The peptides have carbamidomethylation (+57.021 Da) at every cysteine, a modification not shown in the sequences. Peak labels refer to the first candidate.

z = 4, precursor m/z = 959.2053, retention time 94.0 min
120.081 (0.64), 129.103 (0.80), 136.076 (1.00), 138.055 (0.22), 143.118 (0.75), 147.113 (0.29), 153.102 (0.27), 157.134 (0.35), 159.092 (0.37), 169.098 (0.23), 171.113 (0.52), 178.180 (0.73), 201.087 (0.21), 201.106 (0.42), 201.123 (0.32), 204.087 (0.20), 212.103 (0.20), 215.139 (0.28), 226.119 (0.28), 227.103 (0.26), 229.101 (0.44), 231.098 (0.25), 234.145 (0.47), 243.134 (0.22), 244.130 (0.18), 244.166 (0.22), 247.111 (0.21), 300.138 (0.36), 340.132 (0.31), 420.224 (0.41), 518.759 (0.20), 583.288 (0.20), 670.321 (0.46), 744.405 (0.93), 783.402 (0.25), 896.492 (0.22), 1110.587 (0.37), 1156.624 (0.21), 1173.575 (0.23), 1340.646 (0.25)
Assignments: 147.113 -> y1 +K, 234.145 -> y2 +S, 420.224 -> y3 +W, 583.288 -> y4 +Y, 670.321 -> y5 +S, 783.402 -> y6 +I, 896.492 -> y7 +L, 1110.587 -> y9 +DV, 171.113 -> b2 +GL, 129.103 -> y1-H2O, 153.102 -> b2-H2O, 143.118 -> a2, 201.106 -> int PM-CO, 201.123 -> int IS, 226.119 -> int QP, 229.101 -> int PM, 244.130 -> int DK, 300.138 -> int PMA, 120.081 -> imm F, 136.076 -> imm Y, 159.092 -> imm W
Candidates, best first:
  GLQPMAFNDGFYYEDKDDVQFDKDVLISYWSK | 90%
PTMs: none
Order not shown by the fragments: G1-L2, Q3-K23, D24-V25

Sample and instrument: Protein digestion was performed with trypsin. Spectra from Orbitrap Fusion Lumos, fragmentation method HCD.